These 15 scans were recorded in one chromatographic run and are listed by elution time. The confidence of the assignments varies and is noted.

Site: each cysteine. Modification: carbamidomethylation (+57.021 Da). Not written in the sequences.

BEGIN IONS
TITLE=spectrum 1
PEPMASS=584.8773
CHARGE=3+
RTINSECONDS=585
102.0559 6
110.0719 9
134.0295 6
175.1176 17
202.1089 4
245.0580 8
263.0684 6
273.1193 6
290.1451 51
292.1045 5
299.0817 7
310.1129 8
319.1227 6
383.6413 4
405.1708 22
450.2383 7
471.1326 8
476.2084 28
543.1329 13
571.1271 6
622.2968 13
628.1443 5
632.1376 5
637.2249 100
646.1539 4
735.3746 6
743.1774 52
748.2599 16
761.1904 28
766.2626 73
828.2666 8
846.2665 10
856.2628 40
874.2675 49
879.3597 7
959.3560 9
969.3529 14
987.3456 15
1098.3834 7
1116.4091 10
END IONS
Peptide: LDFYFQGT(+79.97)S(+79.97)EDDR
Certainty: unlikely
Could also be: LDFY(+79.97)FQGTS(+79.97)EDDR [unlikely]; LDFY(+79.97)FQGT(+79.97)SEDDR [unlikely]
These differ only in where the modification sits.
Fragment matches (top candidate):
- 102.0559: Imm-E
- 175.1176: y1
- 273.1193: y2-NH3
- 290.1451: y2
- 405.1708: y3
- 1116.4091: y9-H3PO4

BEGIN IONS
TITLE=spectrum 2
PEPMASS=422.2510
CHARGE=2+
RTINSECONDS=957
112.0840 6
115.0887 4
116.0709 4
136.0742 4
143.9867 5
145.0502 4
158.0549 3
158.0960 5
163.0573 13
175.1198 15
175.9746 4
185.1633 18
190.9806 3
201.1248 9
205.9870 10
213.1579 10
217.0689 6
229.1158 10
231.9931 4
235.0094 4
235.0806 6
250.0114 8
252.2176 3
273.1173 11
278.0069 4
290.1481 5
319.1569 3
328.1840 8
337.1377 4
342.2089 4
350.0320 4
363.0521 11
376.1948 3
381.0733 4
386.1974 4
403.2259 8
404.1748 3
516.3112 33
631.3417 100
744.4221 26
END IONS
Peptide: VLDLIDR
Certainty: confident
Precursor error: +1.5 ppm | Bonds covered: 6 of 6
Fragment matches:
- 175.1198: y1
- 185.1633: a2
- 213.1579: b2
- 229.1158: int(LD)
- 273.1173: y2-NH3
- 290.1481: y2
- 328.1840: b3
- 386.1974: y3-NH3
- 403.2259: y3
- 516.3112: y4
- 631.3417: y5
- 744.4221: y6

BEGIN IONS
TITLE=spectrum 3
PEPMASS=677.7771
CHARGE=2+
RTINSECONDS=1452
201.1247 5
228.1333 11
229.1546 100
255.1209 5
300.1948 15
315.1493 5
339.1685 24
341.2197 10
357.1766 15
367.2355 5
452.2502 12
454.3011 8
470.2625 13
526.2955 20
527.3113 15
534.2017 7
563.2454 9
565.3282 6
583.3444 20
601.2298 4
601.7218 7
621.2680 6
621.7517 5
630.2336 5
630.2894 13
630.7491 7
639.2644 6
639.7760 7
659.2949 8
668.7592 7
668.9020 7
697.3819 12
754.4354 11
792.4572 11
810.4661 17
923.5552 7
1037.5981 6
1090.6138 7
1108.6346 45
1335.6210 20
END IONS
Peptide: unknown

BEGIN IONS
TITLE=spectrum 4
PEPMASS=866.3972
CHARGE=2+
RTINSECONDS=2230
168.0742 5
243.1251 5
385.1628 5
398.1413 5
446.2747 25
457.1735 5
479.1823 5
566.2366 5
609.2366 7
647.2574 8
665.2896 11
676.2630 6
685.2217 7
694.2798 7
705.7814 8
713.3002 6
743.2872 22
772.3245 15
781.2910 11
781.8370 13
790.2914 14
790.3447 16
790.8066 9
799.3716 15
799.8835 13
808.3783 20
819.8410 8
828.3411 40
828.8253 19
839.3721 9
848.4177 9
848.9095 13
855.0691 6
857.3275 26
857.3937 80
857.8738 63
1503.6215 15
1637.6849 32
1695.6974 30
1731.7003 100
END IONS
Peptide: not identified

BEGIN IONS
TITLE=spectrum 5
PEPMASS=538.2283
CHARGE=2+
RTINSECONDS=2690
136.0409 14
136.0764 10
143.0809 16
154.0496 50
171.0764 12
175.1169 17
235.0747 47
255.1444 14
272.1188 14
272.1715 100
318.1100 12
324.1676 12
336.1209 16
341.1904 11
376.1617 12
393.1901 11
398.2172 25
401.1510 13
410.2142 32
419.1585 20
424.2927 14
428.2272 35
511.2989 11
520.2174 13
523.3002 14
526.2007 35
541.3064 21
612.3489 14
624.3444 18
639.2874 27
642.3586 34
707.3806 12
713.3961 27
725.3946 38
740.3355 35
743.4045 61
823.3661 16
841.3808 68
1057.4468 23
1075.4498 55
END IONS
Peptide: SM(+15.99)TTISS(+79.97)PR
Certainty: confident
Precursor error: +0.3 ppm | Bonds covered: 6 of 8
Fragment matches:
- 171.0764: b2-CH4SO
- 175.1169: y1
- 235.0747: b2
- 255.1444: y2-NH3
- 272.1715: y2
- 318.1100: b3-H2O
- 336.1209: b3
- 341.1904: y3-H3PO4
- 419.1585: b4-H2O
- 428.2272: y4-H3PO4
- 526.2007: y4
- 541.3064: y5-H3PO4
- 639.2874: y5
- 642.3586: y6-H3PO4
- 740.3355: y6
- 743.4045: y7-H3PO4
- 823.3661: y7-H2O
- 841.3808: y7
- 1075.4498: precursor

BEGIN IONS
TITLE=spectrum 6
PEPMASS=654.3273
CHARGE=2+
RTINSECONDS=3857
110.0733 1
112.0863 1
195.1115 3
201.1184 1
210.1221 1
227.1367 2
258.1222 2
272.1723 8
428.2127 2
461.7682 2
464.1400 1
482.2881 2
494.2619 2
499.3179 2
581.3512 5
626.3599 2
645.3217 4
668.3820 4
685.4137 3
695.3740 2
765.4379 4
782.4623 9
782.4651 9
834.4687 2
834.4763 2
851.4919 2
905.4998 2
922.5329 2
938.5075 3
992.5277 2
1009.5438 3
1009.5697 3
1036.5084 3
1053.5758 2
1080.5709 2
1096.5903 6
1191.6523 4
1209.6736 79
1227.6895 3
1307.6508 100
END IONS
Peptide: ISSAS(+79.97)PSVARPR
Certainty: confident
Precursor error: +0.4 ppm | Bonds covered: 4 of 11
Fragment matches:
- 112.0863: Imm-R-NH3
- 272.1723: y2
- 428.2127: b5-H3PO4
- 461.7682: y9-H3PO4++
- 482.2881: y4-NH3
- 499.3179: y4
- 581.3512: y5-NH3
- 645.3217: precursor-H2O++
- 668.3820: y6-NH3
- 685.4137: y6
- 765.4379: y7-NH3
- 782.4623: y7
- 851.4919: y8-H3PO4
- 922.5329: y9-H3PO4
- 938.5075: b10-H3PO4
- 1009.5438: y10-H3PO4
- 1096.5903: y11-H3PO4
- 1307.6508: precursor

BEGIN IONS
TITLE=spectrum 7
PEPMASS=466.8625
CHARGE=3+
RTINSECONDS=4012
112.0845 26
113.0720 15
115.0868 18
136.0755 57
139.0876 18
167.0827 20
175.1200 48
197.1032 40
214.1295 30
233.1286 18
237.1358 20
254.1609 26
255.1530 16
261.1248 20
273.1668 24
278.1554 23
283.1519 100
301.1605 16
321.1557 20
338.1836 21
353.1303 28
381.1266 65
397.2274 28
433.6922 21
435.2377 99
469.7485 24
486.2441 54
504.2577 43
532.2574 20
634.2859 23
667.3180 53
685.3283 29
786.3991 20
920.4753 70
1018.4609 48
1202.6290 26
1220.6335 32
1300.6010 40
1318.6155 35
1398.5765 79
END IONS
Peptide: GRS(+79.97)PRYS(+79.97)PYR
Certainty: confident
Precursor error: +1.0 ppm | Bonds covered: 6 of 9
Fragment matches:
- 136.0755: Imm-Y
- 175.1200: y1
- 197.1032: b2-NH3
- 214.1295: b2
- 233.1286: int(PY-CO)
- 254.1609: int(PR)
- 261.1248: int(PY)
- 283.1519: b3-H3PO4
- 321.1557: y2-NH3
- 338.1836: y2
- 353.1303: a3
- 381.1266: b3
- 433.6922: b7-H3PO4++
- 435.2377: y3
- 504.2577: y4-H3PO4
- 634.2859: b5
- 667.3180: y5-H3PO4
- 920.4753: y7-H3PO4
- 1018.4609: y7
- 1398.5765: precursor

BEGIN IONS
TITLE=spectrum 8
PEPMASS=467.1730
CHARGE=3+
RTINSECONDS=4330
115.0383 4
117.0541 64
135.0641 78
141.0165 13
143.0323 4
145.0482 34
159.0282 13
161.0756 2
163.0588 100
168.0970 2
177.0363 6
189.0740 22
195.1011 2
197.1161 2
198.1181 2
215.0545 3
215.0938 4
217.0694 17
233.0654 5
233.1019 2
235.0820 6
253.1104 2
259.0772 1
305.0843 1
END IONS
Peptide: none found

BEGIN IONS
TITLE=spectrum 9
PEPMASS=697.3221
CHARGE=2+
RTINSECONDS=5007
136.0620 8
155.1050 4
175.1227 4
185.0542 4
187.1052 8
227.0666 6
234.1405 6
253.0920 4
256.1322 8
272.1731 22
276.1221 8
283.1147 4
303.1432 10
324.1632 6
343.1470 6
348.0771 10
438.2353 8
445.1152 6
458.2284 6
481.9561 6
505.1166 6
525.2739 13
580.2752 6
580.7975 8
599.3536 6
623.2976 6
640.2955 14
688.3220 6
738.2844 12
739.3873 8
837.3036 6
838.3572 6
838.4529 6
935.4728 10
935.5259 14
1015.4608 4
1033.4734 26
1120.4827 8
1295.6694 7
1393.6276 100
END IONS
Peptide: VSSSPVVDSPS(+79.97)PR
Certainty: likely
Could also be: VSSSPVVDS(+79.97)PSPR [unlikely]
These differ only in where the modification sits.
Fragment matches (top candidate):
- 187.1052: b2
- 256.1322: b3-H2O
- 272.1731: y2
- 458.2284: b5
- 525.2739: y5-H3PO4
- 640.2955: y6-H3PO4
- 688.3220: precursor-H2O++
- 738.2844: y6
- 739.3873: y7-H3PO4
- 838.4529: y8-H3PO4
- 1015.4608: y9-H2O
- 1033.4734: y9
- 1120.4827: y10

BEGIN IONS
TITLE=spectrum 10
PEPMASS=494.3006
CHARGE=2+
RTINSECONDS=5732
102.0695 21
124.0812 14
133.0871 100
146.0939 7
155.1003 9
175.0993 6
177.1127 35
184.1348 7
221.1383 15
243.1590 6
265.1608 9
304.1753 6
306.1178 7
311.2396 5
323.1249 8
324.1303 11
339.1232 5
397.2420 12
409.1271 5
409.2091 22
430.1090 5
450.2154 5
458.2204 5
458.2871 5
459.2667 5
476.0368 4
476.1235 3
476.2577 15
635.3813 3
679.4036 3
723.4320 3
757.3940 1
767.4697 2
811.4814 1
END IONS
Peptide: not identified

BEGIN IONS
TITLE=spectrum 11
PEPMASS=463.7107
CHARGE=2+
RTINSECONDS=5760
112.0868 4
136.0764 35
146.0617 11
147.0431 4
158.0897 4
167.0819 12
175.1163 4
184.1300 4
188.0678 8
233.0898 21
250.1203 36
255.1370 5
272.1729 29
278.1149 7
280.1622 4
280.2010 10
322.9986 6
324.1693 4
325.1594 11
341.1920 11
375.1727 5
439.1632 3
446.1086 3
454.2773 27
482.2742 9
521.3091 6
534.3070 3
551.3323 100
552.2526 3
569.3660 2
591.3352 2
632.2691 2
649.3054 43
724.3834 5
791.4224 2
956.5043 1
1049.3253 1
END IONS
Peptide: NYPLS(+79.97)PR
Certainty: possible
Could also be: NYPIS(+79.97)PR [possible]
I/L variants: identical fragment masses.
Fragment matches (top candidate):
- 112.0868: Imm-R-NH3
- 136.0764: Imm-Y
- 158.0897: y1-NH3
- 175.1163: y1
- 250.1203: a2
- 272.1729: y2
- 278.1149: b2
- 325.1594: y5++
- 341.1920: y3-H3PO4
- 375.1727: b3
- 439.1632: y3
- 454.2773: y4-H3PO4
- 551.3323: y5-H3PO4
- 552.2526: y4
- 632.2691: y5-NH3
- 649.3054: y5

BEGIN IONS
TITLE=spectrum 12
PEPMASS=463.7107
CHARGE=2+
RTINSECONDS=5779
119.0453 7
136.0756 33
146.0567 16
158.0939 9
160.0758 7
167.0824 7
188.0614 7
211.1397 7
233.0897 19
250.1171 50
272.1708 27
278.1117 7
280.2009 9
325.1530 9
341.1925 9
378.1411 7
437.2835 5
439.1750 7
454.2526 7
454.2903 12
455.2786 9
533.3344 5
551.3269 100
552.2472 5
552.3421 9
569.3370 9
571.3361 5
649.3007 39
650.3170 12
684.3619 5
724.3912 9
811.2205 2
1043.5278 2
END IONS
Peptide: NYPLS(+79.97)PR
Certainty: unlikely
Could also be: NYPIS(+79.97)PR [unlikely]
I/L variants: identical fragment masses.
Fragment matches (top candidate):
- 136.0756: Imm-Y
- 158.0939: y1-NH3
- 250.1171: a2
- 272.1708: y2
- 278.1117: b2
- 325.1530: y5++
- 341.1925: y3-H3PO4
- 378.1411: int(PLS(+79.97))
- 439.1750: y3
- 551.3269: y5-H3PO4
- 552.2472: y4
- 649.3007: y5

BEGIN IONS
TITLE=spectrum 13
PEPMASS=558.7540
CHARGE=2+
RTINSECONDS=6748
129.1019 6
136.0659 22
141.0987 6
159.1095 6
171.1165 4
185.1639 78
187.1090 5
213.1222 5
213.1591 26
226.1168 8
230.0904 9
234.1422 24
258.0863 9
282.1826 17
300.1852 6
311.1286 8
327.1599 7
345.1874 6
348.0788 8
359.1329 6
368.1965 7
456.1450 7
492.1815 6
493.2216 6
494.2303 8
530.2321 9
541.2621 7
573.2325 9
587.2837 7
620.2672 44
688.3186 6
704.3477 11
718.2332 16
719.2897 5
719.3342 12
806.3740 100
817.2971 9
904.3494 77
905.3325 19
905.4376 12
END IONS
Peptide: LVSVGS(+79.97)MESK
Certainty: probable
Precursor error: +0.1 ppm | Bonds covered: 3 of 9
Fragment matches:
- 129.1019: y1-H2O
- 185.1639: a2
- 187.1090: int(VS)
- 213.1591: b2
- 234.1422: y2
- 282.1826: b3-H2O
- 494.2303: y4
- 620.2672: y6-H3PO4
- 719.3342: y7-H3PO4
- 806.3740: y8-H3PO4
- 904.3494: y8
- 905.4376: y9-H3PO4

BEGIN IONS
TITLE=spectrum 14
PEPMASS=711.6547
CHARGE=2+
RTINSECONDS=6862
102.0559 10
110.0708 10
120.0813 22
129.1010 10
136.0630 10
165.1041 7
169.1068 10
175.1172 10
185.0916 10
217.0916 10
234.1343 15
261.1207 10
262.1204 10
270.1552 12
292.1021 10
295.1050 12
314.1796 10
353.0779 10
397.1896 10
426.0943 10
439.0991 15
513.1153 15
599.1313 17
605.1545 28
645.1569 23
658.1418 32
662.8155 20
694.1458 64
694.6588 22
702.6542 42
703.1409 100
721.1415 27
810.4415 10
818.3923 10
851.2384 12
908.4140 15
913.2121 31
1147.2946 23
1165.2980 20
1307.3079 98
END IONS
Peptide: unidentified

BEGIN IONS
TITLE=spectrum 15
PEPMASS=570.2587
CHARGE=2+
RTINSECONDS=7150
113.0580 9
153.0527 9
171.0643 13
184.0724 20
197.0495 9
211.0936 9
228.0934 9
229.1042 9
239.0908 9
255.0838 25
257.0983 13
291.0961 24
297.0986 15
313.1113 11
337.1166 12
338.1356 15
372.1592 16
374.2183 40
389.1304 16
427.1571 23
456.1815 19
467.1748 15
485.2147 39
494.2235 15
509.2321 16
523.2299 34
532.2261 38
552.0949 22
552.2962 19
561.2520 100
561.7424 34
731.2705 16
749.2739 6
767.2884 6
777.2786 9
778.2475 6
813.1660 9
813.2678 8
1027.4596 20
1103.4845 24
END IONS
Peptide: no confident match

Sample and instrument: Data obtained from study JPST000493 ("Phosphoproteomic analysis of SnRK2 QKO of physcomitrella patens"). Conditions of this sample: organism: Physcomitrella patens. Digestion protease: trypsin. Measurements were performed with TripleTOF 5600 as the instrument.